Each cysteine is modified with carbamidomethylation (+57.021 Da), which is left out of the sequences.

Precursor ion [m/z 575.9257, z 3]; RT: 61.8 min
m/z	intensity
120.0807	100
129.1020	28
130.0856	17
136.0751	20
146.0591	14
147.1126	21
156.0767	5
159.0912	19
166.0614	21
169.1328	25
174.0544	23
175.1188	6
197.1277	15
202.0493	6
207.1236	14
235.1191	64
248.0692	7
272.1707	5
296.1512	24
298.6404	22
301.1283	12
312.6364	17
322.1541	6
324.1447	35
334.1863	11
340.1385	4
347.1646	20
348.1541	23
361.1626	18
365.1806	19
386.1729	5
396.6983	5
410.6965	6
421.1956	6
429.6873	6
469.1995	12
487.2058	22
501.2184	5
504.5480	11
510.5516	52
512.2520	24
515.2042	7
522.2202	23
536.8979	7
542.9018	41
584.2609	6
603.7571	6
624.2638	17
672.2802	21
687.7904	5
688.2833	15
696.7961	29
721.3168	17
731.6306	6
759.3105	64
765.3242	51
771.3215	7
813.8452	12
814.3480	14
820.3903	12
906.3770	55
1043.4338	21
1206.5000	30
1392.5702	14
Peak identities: y1 = 147.1126, y2 = 365.1806, y3 = 512.2520, y4 = 672.2802, y5 = 759.3105, y6 = 906.3770, y7 = 1043.4338, y7++ = 522.2202, y8 = 1206.5000, y8++ = 603.7571, y9 = 1392.5702, y9++ = 696.7961, y10++ = 765.3242, y10+++ = 510.5516, y11++ = 813.8452, y11+++ = 542.9018, b2 = 197.1277, b3 = 334.1863, b6 = 820.3903, b6++ = 410.6965, y1-H2O = 129.1020, y1-NH3 = 130.0856, y2-NH3 = 348.1541, y9-H2O++ = 687.7904, y9-NH3++ = 688.2833, a2 = 169.1328, int PH-CO = 207.1236, int PH = 235.1191, int SC = 248.0692, int HW-CO = 296.1512, int YH = 301.1283, int HW = 324.1447, int PHW = 421.1956, int HWY = 487.2058, int PHWY = 584.2609, int HWYH = 624.2638, int PHWYH = 721.3168, immonium F = 120.0807, immonium Y = 136.0751, immonium W = 159.0912, y11++ M+1 = 814.3480
Candidate: VPHWYHFSCFW[Dioxidation]K (90%)
Mods: dioxidation on W11
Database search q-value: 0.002
Protein match: Poly [ADP-ribose] polymerase 1 (Parp1, P11103)
Position in protein: 48-59
Species: Mus musculus
Measured neutral mass: 1724.755 Da
Order not fixed by the main ion series: none

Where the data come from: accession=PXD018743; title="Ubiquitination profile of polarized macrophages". The specimen is from Mus musculus. The digestion used trypsin. How were the spectra acquired? On Q Exactive, using HCD.